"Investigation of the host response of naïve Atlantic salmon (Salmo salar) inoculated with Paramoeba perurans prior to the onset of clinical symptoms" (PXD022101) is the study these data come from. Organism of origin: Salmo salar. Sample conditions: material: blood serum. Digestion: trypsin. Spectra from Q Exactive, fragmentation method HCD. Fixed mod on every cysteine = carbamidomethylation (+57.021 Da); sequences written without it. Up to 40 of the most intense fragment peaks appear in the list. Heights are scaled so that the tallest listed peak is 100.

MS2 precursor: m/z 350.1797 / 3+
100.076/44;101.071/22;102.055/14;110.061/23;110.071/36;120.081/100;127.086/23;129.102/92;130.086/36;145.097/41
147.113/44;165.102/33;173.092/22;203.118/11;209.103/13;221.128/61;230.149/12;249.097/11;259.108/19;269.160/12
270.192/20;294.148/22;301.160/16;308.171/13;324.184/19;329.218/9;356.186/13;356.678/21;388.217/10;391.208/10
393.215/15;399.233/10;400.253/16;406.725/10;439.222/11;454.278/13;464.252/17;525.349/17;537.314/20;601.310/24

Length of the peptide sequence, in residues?
9 residues in total.

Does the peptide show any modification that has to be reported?
Yes; oxidation on M8.

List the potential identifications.
ATFQHAVM(ox)K, 0.99

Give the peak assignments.
immonium Q: 101.071
immonium H: 110.071
immonium F: 120.081
y1-H2O: 129.102
y1-NH3: 130.086
a2: 145.097
y1: 147.113
b2: 173.092
internal HA: 209.103
y2-CH4SO: 230.149
y5-CH4SO 2+: 269.160
y2: 294.148
y5 2+: 301.160
internal HAV: 308.171
y3-CH4SO: 329.218
y6-NH3 2+: 356.678
y3: 393.215
y4-CH4SO: 400.253
y4: 464.252
y5-CH4SO: 537.314
y5: 601.310

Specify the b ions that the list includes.
b2.